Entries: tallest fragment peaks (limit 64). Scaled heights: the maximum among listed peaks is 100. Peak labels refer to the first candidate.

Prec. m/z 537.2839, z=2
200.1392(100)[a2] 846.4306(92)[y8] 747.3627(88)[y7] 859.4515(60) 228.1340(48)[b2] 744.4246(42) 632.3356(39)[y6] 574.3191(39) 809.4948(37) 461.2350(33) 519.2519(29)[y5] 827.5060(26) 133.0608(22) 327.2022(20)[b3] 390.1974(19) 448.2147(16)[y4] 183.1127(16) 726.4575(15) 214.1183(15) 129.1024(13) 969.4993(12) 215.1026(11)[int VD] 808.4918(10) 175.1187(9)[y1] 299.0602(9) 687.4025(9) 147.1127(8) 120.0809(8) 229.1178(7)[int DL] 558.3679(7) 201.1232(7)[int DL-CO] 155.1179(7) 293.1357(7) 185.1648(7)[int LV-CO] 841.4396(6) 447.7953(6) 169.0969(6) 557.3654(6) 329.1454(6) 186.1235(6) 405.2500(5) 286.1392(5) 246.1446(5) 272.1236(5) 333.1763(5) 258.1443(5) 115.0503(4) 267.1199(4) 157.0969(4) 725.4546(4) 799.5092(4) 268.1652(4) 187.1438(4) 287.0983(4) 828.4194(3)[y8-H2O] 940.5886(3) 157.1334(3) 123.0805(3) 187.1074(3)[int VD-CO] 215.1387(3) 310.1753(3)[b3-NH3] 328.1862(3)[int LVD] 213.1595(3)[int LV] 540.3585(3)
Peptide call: NLVDLAGSER (prob. 99%)
Error: +1.8 ppm
Neutral mass: 1072.553 Da

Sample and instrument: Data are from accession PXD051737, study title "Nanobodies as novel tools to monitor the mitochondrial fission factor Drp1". Sample origin: Homo sapiens. Sample conditions: strain: U2OS; material: cell lysate pull-down (bound fraction); extract: nanotrap immunoprecipitation. Enzymatic digestion was performed using trypsin. The spectra were recorded on Q Exactive HF. Where isotope peaks gave a fragment's charge, it was converted to its singly charged m/z.